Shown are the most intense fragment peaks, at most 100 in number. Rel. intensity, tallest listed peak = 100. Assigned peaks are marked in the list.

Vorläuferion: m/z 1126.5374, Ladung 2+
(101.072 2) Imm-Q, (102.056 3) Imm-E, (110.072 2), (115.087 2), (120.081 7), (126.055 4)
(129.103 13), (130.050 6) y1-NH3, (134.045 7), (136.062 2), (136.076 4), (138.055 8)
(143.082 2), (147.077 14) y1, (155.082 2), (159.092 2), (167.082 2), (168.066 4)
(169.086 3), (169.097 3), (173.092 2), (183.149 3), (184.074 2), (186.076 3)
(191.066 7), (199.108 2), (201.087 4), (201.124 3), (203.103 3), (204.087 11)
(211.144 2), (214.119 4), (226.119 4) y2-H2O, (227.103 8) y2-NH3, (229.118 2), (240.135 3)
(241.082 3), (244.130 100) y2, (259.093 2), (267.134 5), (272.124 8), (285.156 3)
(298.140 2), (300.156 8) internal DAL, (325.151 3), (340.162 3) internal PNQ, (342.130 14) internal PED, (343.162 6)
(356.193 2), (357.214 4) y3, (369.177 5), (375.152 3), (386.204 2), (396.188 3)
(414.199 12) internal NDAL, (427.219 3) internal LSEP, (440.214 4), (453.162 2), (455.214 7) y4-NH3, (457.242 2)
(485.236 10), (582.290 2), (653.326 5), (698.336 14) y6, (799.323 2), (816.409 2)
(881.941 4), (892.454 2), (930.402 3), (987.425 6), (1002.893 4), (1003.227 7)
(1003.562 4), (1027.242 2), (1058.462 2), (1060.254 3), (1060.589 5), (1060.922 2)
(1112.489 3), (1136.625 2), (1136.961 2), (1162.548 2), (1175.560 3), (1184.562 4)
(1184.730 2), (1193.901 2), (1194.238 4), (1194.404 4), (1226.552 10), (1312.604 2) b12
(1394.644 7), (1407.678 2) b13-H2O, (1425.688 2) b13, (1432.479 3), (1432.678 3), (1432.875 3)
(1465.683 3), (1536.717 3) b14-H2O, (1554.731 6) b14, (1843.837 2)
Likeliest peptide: LLSEPNQTENDALEPEDLPQ (0.90)
Monoisotopic mass: 2251.0492 Da
Cleavages seen: 6 of 19
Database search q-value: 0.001
Protein's organism: Mus musculus
Observed mass: 2251.060 Da
Stretches of unproven order: L1-A12, P15-D17

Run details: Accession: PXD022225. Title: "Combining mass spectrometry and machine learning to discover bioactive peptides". The sample under study is from Mus musculus. Conditions of this sample: material: brain; strain: C57BL/KS; genotype: Lepr db/+; health: lean control; time: age 15 weeks. These peptides were analyzed without prior protease digestion. Fragmentation was done with HCD.